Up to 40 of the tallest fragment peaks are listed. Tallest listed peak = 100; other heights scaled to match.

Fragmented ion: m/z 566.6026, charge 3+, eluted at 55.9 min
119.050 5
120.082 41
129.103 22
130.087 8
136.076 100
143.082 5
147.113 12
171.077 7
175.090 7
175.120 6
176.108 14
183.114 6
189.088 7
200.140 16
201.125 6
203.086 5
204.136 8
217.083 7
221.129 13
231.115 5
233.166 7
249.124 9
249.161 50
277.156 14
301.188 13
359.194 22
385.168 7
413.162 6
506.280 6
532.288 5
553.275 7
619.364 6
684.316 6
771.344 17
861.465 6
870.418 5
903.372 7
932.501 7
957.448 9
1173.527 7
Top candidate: YLFTSESVSMGHPDK [very high, 99%]
Modifications: none
Formula: C75H112N18O25S
Mass error: +5.5 ppm
Share of listed intensity explained: 73%
Cleavages seen: 9 of 14
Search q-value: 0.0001
Neutral mass: 1696.786 Da
Stretches of unproven order: Y1-L2, F3-T4, S5-E6, G11-H12, P13-D14
Peak labels:
147.113 y1 +K
359.194 y3 +PD
553.275 y5 +GH
684.316 y6 +M
771.344 y7 +S
870.418 y8 +V
957.448 y9 +S
1173.527 y11 +SE
277.156 b2 +YL
129.103 y1-H2O
130.087 y1-NH3
249.161 a2
171.077 internal-TS-H2O
189.088 internal-TS
217.083 internal-SE
221.129 internal-FT-CO
231.115 internal-FT-H2O
249.124 internal-FT
413.162 internal-SMGH
120.082 imm. F
136.076 imm. Y

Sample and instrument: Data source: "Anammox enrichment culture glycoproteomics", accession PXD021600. Species listed for the study: Candidatus Kuenenia stuttgartensis and Candidatus Brocadia sapporoensis. Experimental condition: material: enrichment culture biomass. Protein digestion was performed with trypsin. Measured on Q Exactive (HCD).